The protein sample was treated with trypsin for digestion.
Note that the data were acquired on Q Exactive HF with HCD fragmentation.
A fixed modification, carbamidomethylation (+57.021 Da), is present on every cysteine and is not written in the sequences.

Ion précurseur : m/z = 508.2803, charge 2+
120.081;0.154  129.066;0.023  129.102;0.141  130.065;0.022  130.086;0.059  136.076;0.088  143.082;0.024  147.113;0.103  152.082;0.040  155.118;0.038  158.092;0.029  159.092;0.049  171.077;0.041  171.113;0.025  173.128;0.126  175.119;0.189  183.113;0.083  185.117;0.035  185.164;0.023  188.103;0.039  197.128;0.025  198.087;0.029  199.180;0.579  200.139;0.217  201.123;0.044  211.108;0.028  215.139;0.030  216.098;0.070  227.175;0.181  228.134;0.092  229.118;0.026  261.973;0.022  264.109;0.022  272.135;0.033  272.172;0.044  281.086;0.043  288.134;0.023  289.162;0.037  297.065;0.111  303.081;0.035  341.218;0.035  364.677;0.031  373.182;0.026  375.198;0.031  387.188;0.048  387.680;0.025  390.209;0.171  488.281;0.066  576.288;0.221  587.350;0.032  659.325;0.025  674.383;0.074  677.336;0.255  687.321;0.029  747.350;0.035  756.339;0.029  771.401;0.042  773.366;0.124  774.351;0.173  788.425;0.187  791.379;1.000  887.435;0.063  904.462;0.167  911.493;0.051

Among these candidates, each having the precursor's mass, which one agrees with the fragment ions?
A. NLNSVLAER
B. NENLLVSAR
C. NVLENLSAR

NLNSVLAER, option A. Matches among the b and y ions: 7 for A, 1 for B and 1 for C.

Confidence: confident
Peaks accounted for:
* 158.092 = y1-NH3
* 175.119 = y1
* 200.139 = a2
* 211.108 = b2-NH3
* 228.134 = b2
* 375.198 = y3
* 488.281 = y4
* 587.350 = y5
* 674.383 = y6
* 771.401 = y7-NH3
* 788.425 = y7